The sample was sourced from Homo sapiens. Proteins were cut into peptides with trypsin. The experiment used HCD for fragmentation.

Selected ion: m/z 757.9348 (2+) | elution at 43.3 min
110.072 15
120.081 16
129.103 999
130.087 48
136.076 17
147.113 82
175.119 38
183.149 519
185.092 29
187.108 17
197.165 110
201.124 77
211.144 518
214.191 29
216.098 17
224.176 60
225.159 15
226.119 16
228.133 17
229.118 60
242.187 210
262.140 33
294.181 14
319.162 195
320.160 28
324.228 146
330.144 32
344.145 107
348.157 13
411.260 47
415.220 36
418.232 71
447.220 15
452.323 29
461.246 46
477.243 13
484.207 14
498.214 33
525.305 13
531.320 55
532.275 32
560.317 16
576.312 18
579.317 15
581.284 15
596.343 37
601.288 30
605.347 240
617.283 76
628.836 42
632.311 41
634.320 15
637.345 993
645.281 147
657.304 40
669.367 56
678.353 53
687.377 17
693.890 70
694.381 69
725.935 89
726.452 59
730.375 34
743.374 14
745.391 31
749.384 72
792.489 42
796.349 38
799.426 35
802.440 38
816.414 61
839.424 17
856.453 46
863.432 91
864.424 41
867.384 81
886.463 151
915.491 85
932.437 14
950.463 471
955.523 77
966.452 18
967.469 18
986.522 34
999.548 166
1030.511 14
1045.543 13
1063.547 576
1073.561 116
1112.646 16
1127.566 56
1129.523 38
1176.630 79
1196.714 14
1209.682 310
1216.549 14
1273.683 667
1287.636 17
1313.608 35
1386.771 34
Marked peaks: 147.113 -> y1, 262.140 -> y2, 319.162 -> y3, 418.232 -> y4, 531.320 -> y5, 678.353 -> y6, 749.384 -> y7, 863.432 -> y8, 950.463 -> y9, 1063.547 -> y10, 532.275 -> y10²⁺, 1176.630 -> y11, 1273.683 -> y12, 637.345 -> y12²⁺, 1386.771 -> y13, 693.890 -> y13²⁺, 242.187 -> b2, 452.323 -> b4, 1196.714 -> b11, 129.103 -> y1-H2O, 130.087 -> y1-NH3, 886.463 -> y9-CH4SO, 999.548 -> y10-CH4SO, 1045.543 -> y10-H2O, 1209.682 -> y12-CH4SO, 605.347 -> y12-CH4SO²⁺, 628.836 -> y12-NH3²⁺, 224.176 -> b2-H2O, 225.159 -> b2-NH3, 214.191 -> a2, 725.935 -> precursor-CH4SO²⁺, 183.149 -> int IP-CO, 201.124 -> int IS, 211.144 -> int IP, 324.228 -> int IPI, 411.260 -> int PIIS, 525.305 -> int PIISN, 596.343 -> int PIISNA
Best candidate: KIPIISNAM[Oxidation]LVGDK (secure, 99%)
Theoretical neutral mass: 1513.8538 Da | Source protein: Long-chain-fatty-acid--CoA ligase ACSBG2 (ACSBG2, Q5FVE4)